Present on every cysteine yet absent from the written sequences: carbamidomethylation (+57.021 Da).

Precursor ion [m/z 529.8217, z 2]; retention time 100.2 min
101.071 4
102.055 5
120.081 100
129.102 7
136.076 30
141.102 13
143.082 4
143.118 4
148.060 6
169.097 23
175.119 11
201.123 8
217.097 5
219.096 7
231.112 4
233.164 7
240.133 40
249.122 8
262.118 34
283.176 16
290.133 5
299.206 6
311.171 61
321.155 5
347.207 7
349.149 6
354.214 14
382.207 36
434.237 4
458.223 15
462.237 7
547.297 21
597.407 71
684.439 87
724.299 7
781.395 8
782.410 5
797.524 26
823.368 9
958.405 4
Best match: GGFLSPVLIR
Conf.: more likely than not
Lower-ranked matches: GGFLSPVLLR (less likely)
The sequence fits with Ile and with Leu.
Observed mass: 1057.629 Da
Annotated peaks (best match):
mz,ion
120.081,imm(F)
175.119,y1
201.123,int. LS
262.118,b3
299.206,y5++
434.237,a5
462.237,b5
597.407,y5
684.439,y6
797.524,y7

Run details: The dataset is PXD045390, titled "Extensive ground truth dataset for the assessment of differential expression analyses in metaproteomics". The proteins had been digested by trypsin. The instrument was Orbitrap Exploris 480, and the fragmentation method was HCD.